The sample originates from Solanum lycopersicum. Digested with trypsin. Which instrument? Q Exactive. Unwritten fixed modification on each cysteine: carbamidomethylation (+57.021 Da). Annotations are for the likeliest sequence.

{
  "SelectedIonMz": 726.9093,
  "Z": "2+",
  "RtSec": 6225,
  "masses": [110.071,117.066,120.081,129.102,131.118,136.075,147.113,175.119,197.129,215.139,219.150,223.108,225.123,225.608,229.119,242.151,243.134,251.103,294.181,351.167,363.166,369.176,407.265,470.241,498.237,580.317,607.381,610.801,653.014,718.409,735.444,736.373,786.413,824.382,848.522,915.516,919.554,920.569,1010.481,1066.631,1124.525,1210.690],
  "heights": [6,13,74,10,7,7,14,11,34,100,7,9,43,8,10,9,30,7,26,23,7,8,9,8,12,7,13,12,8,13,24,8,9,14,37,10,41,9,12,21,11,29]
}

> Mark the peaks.
  147.113 y1
  294.181 y2
  407.265 y3
  607.381 y5
  735.444 y6
  848.522 y7
  919.554 y8
  1066.631 y9
  1210.690 y11
  243.134 b2
  129.102 y1-H2O
  225.123 b2-H2O
  369.176 b4-H2O
  215.139 a2
  242.151 internal LQ
  363.166 internal GSFA
  120.081 F immonium

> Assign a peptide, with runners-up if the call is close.
1) ELGSFALQSLLFK (0.99)

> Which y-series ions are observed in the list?
y1, y2, y3, y5, y6, y7, y8, y9 and y11.

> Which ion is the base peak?
m/z 215.139 = a2; the first 2 residues (EL), charge 1+, minus CO.

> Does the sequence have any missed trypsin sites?
Missed cleavages: none.